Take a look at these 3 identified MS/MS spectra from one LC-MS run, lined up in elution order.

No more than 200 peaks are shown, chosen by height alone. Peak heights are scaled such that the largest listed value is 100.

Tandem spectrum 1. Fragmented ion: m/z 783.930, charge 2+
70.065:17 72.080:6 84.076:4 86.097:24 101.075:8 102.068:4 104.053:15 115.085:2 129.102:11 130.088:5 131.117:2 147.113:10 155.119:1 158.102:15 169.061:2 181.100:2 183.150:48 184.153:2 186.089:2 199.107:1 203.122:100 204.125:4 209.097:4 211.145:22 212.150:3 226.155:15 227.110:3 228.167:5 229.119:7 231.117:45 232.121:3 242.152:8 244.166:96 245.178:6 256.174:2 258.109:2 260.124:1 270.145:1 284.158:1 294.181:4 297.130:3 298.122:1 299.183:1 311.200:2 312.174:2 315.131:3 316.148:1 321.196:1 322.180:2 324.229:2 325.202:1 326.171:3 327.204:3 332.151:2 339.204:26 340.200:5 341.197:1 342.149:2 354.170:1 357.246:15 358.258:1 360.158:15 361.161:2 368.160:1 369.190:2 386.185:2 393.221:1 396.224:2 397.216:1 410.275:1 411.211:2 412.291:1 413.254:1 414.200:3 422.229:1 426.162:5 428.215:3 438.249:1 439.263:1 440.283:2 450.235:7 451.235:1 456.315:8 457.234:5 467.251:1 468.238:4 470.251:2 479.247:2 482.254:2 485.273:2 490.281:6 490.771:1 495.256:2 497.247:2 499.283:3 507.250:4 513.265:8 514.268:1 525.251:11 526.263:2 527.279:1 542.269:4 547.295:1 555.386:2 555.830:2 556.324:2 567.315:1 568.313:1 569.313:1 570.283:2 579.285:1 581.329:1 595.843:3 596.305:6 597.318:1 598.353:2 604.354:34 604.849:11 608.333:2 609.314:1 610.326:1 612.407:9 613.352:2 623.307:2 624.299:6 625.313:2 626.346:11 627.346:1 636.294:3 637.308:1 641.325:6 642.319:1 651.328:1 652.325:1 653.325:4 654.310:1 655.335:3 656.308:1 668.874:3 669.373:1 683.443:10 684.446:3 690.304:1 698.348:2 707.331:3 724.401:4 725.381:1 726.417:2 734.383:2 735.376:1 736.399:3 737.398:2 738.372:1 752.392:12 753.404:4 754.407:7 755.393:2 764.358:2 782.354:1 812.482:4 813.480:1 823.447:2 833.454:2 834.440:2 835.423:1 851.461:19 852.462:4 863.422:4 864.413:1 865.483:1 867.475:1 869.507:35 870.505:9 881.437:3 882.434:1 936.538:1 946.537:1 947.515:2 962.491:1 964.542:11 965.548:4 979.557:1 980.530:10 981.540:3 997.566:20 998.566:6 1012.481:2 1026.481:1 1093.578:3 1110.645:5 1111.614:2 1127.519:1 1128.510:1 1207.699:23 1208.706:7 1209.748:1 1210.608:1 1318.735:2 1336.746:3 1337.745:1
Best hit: MVEPIQGEAGVVIPK
Estimated confidence: near certain
Alternatives: nothing close
Elemental formula: C70H119N17O21S
Cleavages seen: 13 of 14
Assigned peaks:
147.11: y1
244.17: y2
357.25: y3
456.32: y4
555.39: y5
612.41: y6
683.44: y7
812.48: y8
869.51: y9
997.57: y10
499.28: y10++
1110.65: y11
555.83: y11++
1207.70: y12
604.35: y12++
1336.75: y13
668.87: y13++
231.12: b2
360.16: b3
698.35: b6
1012.48: b10
1210.61: b12
129.10: y1-H2O
130.09: y1-NH3
226.16: y2-H2O
979.56: y10-H2O
980.53: y10-NH3
490.28: y10-H2O++
490.77: y10-NH3++
595.84: y12-NH3++
1318.74: y13-H2O
342.15: b3-H2O
203.12: a2
183.15: internal-PI-CO
186.09: internal-QG
211.15: internal-PI
229.12: internal-VE
242.15: internal-IQ
258.11: internal-GEA
315.13: internal-QGE
326.17: internal-VEP
327.20: internal-AGVV
339.20: internal-PIQ
396.22: internal-PIQG
428.22: internal-IQGE
468.24: internal-EPIQ
596.31: internal-PIQGEA
70.07: immonium P
72.08: immonium V
86.10: immonium L/I
104.05: immonium M
184.15: internal-PI-CO isotope
204.13: a2 isotope
212.15: internal-PI isotope
232.12: b2 isotope
361.16: b3 isotope
556.32: y11++ isotope
597.32: internal-PIQGEA isotope
604.85: y12++ isotope
669.37: y13++ isotope
684.45: y7 isotope
813.48: y8 isotope
870.51: y9 isotope
981.54: y10-NH3 isotope
998.57: y10 isotope
1208.71: y12 isotope
1337.75: y13 isotope

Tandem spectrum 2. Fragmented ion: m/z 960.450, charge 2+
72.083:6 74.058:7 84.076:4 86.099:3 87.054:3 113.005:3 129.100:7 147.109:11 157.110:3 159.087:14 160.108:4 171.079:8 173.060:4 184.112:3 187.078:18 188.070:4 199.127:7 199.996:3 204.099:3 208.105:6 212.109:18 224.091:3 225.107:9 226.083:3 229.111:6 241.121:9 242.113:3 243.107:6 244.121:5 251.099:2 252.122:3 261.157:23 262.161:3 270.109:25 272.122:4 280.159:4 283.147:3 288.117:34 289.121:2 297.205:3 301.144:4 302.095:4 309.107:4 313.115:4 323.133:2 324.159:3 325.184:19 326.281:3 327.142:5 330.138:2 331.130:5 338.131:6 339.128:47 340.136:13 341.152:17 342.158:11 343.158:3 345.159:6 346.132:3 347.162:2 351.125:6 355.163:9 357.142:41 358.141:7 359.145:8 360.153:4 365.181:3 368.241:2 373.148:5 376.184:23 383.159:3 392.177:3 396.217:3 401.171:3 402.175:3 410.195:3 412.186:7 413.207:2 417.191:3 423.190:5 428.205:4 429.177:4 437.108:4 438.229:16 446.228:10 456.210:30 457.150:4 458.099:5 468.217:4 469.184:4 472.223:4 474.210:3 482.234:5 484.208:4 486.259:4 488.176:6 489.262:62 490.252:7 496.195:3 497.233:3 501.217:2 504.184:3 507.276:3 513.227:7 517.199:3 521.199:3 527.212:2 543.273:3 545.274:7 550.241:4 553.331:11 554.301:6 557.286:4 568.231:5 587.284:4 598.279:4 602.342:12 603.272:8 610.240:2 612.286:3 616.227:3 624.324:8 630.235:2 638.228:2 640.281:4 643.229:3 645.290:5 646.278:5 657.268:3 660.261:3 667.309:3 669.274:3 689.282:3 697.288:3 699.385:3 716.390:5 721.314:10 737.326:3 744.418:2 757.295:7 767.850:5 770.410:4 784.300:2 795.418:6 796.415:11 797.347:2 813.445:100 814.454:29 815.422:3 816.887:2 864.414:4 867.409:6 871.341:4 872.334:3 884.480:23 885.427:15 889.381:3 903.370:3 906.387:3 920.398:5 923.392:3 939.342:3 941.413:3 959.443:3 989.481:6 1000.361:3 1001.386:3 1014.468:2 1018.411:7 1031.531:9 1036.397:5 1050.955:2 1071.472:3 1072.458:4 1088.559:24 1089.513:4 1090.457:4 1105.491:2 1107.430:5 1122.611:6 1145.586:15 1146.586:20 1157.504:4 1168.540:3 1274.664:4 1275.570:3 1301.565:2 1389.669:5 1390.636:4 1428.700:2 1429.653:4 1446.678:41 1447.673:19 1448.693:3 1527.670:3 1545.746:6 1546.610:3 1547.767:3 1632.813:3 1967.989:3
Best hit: DATSVGDEGGFAPNILDNK
Estimated confidence: near certain
Alternatives: nothing close
Elemental formula: C81H126N22O32
Cleavages seen: 17 of 18
Assigned peaks:
147.11: y1
261.16: y2
376.18: y3
489.26: y4
602.34: y5
716.39: y6
813.45: y7
884.48: y8
1031.53: y9
1088.56: y10
1145.59: y11
1274.66: y12
1389.67: y13
1446.68: y14
1545.75: y15
1632.81: y16
816.89: y16++
867.41: y17++
187.08: b2
288.12: b3
474.21: b5
646.28: b7
889.38: b10
1036.40: b11
1107.43: b12
129.10: y1-H2O
244.12: y2-NH3
359.15: y3-NH3
472.22: y4-NH3
699.39: y6-NH3
795.42: y7-H2O
796.42: y7-NH3
507.28: y9-H2O++
1428.70: y14-H2O
1429.65: y14-NH3
270.11: b3-H2O
357.14: b4-H2O
456.21: b5-H2O
513.23: b6-H2O
757.30: b8-H2O
871.34: b10-H2O
1018.41: b11-H2O
1301.57: b14-NH3
1527.67: b16-NH3
446.23: a5
272.12: internal-VGD
302.10: internal-GDE
325.18: internal-PNI
343.16: internal-LDN
396.22: internal-APNI
401.17: internal-VGDE
72.08: immonium V
74.06: immonium T
87.05: immonium N
262.16: y2 isotope
289.12: b3 isotope
358.14: b4-H2O isotope
360.15: y3-NH3 isotope
814.45: y7 isotope
872.33: b10-H2O isotope
1146.59: y11 isotope
1447.67: y14 isotope
1448.69: y14 2nd isotope

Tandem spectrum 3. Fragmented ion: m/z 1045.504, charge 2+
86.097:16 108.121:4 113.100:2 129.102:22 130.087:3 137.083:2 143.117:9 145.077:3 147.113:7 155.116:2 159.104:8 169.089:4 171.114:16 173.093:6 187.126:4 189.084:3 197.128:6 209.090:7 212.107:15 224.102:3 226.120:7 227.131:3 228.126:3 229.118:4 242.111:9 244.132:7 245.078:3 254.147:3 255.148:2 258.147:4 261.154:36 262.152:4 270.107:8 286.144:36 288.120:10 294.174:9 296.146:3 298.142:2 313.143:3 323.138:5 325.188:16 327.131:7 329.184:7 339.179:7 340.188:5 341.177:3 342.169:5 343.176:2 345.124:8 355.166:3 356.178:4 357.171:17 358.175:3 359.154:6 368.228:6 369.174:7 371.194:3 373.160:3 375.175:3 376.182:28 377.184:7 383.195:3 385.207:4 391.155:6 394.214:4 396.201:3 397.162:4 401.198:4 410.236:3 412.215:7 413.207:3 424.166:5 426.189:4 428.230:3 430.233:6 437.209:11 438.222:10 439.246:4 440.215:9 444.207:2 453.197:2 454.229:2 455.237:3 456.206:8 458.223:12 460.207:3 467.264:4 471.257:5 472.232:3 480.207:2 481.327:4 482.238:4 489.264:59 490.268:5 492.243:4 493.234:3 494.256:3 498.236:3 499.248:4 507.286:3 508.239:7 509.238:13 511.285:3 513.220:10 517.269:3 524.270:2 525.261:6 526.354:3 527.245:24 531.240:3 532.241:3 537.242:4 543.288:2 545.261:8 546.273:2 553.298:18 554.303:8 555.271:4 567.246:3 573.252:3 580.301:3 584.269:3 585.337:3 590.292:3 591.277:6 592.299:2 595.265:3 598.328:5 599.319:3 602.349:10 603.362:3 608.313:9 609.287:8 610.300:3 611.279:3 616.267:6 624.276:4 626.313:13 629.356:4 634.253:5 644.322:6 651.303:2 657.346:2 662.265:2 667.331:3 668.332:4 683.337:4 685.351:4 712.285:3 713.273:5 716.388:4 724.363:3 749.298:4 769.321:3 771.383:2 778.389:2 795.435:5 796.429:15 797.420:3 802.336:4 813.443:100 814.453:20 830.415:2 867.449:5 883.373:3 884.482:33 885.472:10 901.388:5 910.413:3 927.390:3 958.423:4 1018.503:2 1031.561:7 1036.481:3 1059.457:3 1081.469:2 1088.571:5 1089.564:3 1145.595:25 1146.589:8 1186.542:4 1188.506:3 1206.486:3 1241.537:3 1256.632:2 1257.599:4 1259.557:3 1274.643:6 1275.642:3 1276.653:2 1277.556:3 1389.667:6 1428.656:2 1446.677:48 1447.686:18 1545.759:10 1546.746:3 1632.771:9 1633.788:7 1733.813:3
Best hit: GLDATSVGDEGGFAPNILDNK
Estimated confidence: near certain
Alternatives: nothing close
Elemental formula: C89H140N24O34
Cleavages seen: 19 of 20
Assigned peaks:
147.11: y1
261.15: y2
376.18: y3
489.26: y4
602.35: y5
716.39: y6
813.44: y7
884.48: y8
1031.56: y9
1088.57: y10
1145.60: y11
1274.64: y12
1389.67: y13
1446.68: y14
1545.76: y15
1632.77: y16
1733.81: y17
171.11: b2
286.14: b3
357.17: b4
458.22: b5
545.26: b6
644.32: b7
1059.46: b12
1277.56: b14
129.10: y1-H2O
130.09: y1-NH3
244.13: y2-NH3
358.18: y3-H2O
359.15: y3-NH3
471.26: y4-H2O
472.23: y4-NH3
585.34: y5-NH3
795.44: y7-H2O
796.43: y7-NH3
1256.63: y12-H2O
1257.60: y12-NH3
1428.66: y14-H2O
440.22: b5-H2O
527.25: b6-H2O
626.31: b7-H2O
683.34: b8-H2O
927.39: b10-H2O
1188.51: b13-H2O
1259.56: b14-H2O
143.12: a2
258.15: a3
329.18: a4
430.23: a5
1036.48: prec-H2O++
173.09: internal-AT
189.08: internal-TS
229.12: internal-LD
245.08: internal-DE
270.11: internal-DAT-H2O
288.12: internal-DAT
325.19: internal-PNI
391.16: internal-EGGF
401.20: internal-LDAT
553.30: internal-PNILD
667.33: internal-PNILDN
86.10: immonium L/I
377.18: y3 isotope
490.27: y4 isotope
546.27: b6 isotope
554.30: internal-PNILD isotope
603.36: y5 isotope
797.42: y7-NH3 isotope
814.45: y7 isotope
885.47: y8 isotope
1089.56: y10 isotope
1146.59: y11 isotope
1275.64: y12 isotope
1276.65: y12 2nd isotope
1447.69: y14 isotope
1546.75: y15 isotope
1633.79: y16 isotope

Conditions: The sample analysed here came from Apis mellifera. Semen from mature males pooled, sperm pelleted by repeated centrifugation in Hayes solution; trypsin digestion; MudPIT: strong cation exchange then C18 reverse-phase HPLC on Agilent QTOF; 2D PAGE spots on C18 with Agilent ion trap. Digestion: trypsin.